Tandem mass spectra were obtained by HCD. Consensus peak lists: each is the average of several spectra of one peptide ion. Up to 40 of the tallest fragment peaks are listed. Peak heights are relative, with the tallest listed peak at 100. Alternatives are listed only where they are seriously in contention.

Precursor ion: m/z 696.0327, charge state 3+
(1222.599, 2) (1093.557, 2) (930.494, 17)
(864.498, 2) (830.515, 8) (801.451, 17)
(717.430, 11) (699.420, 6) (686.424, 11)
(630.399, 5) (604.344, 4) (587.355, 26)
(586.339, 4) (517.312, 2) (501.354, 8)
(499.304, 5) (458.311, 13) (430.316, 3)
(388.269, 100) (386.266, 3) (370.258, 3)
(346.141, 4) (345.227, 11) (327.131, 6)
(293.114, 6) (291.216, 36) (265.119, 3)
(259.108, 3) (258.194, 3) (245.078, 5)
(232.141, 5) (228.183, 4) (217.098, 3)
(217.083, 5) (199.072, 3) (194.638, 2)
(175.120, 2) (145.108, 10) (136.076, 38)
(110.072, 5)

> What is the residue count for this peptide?
The peptide has 15 residues.

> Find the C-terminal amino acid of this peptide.
K = lysine.

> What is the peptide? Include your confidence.
1. (+144.10)-SILEVDEYEFSELPK(+144.10) [99%]

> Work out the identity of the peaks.
y2 388.269, imm. Y 136.076, y1 291.216, b4 587.355, b6 801.451, b7 930.494, b3 458.311, b2 345.227, b5 686.424, y5 717.430, intact tag 145.108, y3 501.354, y5-H2O 699.420, int. EY 293.114, int. DE 245.078, int. SE 217.083, b1 232.141, y4 630.399, a3 430.316, int. EY-CO 265.119, int. SE-H2O 199.072, y2-H2O 370.258, b9 1222.599, y6 864.498, y2 2+ 194.638, b8 1093.557

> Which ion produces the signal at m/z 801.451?
What appears at m/z 801.451 is b6, namely the first 6 residues (SILEVD), charge 1+.